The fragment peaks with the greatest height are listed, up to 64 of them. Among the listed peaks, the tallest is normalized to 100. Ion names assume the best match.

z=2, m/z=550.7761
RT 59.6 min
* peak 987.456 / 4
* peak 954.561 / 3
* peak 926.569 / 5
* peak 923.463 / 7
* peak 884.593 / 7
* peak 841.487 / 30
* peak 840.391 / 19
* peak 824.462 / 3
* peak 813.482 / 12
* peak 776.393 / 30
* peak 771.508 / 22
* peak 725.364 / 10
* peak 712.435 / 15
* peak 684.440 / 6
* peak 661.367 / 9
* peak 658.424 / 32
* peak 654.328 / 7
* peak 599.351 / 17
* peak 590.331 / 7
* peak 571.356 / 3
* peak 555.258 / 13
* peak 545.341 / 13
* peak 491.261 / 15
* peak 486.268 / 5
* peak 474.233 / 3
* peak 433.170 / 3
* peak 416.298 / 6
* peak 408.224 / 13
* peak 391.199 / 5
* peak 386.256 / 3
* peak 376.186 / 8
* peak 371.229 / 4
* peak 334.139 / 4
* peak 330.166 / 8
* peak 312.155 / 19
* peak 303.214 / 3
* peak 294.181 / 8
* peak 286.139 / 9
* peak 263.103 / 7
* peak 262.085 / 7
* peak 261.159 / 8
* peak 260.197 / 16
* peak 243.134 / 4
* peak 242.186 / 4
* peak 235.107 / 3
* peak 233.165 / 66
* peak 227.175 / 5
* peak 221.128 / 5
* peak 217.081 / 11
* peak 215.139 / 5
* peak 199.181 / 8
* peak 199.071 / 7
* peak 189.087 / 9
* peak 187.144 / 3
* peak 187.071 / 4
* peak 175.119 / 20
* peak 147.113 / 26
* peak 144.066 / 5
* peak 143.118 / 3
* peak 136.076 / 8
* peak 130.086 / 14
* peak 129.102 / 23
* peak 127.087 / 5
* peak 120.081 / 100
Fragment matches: 120.081 (imm. F); 129.102 (y1-H2O); 130.086 (y1-NH3); 147.113 (y1); 233.165 (a2); 261.159 (b2); 286.139 (int DAV); 294.181 (y2); 334.139 (int FDA); 376.186 (b3); 391.199 (y3-NH3); 408.224 (y3); 491.261 (y4-CH4SO); 555.258 (y4); 590.331 (y5-CH4SO); 654.328 (y5); 661.367 (y6-CH4SO); 725.364 (y6); 776.393 (y7-CH4SO); 840.391 (y7); 923.463 (y8-CH4SO); 987.456 (y8)
Possible peptides:
* LFDAVM(+15.99)NFK	high
Modifications: oxidation on M6
Monoisotopic mass: 1099.5372 Da
Precursor error: +0.4 ppm
Matched intensity: 53%
Cleavages seen: 8 of 8
Order not fixed by the main ion series: none

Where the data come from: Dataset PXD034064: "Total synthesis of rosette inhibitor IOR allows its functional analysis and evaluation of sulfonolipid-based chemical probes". The peptides result from digestion with trypsin.